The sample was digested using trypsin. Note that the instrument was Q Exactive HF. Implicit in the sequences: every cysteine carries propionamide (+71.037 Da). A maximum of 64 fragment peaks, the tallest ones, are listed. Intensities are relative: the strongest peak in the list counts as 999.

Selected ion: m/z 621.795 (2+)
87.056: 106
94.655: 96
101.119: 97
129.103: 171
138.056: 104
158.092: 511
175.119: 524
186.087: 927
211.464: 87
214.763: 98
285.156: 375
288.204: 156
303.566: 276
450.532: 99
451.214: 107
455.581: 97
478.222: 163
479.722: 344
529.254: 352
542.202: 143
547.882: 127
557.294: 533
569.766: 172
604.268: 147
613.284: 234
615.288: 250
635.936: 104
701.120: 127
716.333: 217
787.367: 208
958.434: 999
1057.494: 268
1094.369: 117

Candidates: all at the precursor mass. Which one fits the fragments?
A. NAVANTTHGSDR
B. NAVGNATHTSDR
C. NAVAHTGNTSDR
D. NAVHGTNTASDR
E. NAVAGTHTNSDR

NAVGNATHTSDR, choice B.

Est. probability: 99%
Annotation: 87.056 [a1]; 158.092 [a2]; 175.119 [y1]; 186.087 [b2]; 285.156 [b3]; 451.214 [y8²⁺]; 478.222 [y4]; 479.722 [y9²⁺]; 529.254 [y10²⁺]; 613.284 [precursor-NH3²⁺]; 615.288 [y5]; 716.333 [y6]; 787.367 [y7]; 958.434 [y9]; 1057.494 [y10]